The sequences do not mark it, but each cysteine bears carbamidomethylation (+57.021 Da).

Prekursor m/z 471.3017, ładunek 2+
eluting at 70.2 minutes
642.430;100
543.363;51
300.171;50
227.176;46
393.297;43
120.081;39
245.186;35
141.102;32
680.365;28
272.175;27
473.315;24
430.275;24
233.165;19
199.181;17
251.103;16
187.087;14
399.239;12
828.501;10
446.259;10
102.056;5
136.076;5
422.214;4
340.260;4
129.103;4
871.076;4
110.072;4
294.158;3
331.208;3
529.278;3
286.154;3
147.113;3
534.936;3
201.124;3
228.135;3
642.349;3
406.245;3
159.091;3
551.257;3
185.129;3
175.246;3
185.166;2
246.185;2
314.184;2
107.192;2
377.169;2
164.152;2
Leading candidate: LWVLVVGR 0.99
Chemical formula: C46H76N12O9 | Monoisotopic mass: 940.5858 Da | Share of listed intensity explained: 42% | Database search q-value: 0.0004 | Source protein: Carboxypeptidase M (CPM, P14384) | Protein positions: 57-64 | Species: Homo sapiens | Residues whose order the peaks leave open: V6-R8
Ions assigned: {"y3": 331.21, "y4": 430.28, "y5": 543.36, "y6": 642.43, "y7": 828.50, "b2": 300.17, "b3": 399.24, "y3-NH3": 314.18, "y7-NH3++": 406.25, "a2": 272.18, "int. WV": 286.15, "W immonium": 159.09}

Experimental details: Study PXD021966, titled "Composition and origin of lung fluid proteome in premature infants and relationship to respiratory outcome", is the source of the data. This sample is of Homo sapiens origin. The sample: material: tracheal aspirate; clinical group: intubated premature infant with lung injury. Digestion of the proteins employed trypsin. Note that the data were acquired on Q Exactive with HCD fragmentation.